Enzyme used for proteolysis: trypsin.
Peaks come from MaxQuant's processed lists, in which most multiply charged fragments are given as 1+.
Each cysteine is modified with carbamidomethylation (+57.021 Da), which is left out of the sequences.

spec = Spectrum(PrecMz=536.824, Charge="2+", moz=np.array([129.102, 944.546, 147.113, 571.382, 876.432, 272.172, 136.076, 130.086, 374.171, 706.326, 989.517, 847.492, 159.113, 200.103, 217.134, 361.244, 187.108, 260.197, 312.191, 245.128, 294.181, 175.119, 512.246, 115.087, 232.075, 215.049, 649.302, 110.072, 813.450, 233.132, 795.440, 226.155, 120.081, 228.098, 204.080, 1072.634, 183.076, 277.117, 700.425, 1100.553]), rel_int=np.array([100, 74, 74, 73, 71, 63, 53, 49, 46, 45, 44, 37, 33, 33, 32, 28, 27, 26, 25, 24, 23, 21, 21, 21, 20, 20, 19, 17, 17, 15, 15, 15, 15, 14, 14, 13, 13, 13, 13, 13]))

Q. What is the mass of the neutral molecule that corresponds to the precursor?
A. (m/z − 1.00728) × 2 = 1071.633 Da.

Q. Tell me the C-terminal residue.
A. Lysine (K).

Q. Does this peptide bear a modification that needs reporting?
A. The answer is no.

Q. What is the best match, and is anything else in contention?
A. KPFEPITLK
Match confidence: confident, 99%

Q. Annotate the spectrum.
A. 120.081 F immonium | 129.102 y1-H2O | 130.086 y1-NH3 | 147.113 y1 | 226.155 b2 | 260.197 y2 | 294.181 internal PIT-H2O | 312.191 internal PIT | 361.244 y3 | 374.171 internal PFE | 571.382 y5 | 700.425 y6 | 795.440 b7-H2O | 813.450 b7 | 847.492 y7 | 944.546 y8 | 1072.634 p

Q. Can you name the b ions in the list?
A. b2 and b7.

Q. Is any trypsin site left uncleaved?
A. Zero missed sites.

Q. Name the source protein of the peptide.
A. Glutamyl-tRNA(Gln) amidotransferase subunit A, mitochondrial (GatA, A0A2H1VJ00, Spodoptera frugiperda), residues 237 to 245; number of other genes with the same peptide: 1.

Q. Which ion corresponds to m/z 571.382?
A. For m/z 571.382, the assignment is y5: the last 5 residues (PITLK), charge 1+.